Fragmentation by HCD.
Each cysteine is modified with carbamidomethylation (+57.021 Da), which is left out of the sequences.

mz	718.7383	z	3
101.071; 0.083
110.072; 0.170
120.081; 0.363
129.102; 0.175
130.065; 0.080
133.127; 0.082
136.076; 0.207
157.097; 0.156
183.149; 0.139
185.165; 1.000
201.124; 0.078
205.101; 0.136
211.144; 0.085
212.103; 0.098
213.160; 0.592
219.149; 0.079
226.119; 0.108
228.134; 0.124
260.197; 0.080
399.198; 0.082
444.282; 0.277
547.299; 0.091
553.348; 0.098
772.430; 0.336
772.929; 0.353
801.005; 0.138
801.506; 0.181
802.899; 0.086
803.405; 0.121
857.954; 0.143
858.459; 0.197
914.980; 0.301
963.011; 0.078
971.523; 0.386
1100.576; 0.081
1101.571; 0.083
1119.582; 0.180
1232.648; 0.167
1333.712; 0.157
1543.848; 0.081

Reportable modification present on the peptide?
No, none to report.

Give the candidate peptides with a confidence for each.
LVINGNPITIFQERDPSKI [0.99]

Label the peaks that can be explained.
101.071	imm(Q)
120.081	imm(F)
183.149	PI-CO internal
185.165	a2
211.144	PI internal
212.103	NP internal
213.160	b2
228.134	IN internal
260.197	y2
399.198	INGN internal
444.282	y4
772.430	y13++
772.929	y13++ M+1
857.954	y15++
858.459	y15++ M+1
914.980	y16++
963.011	y17-NH3++
971.523	y17++
1101.571	y9-H2O
1119.582	y9
1333.712	y11
1543.848	y13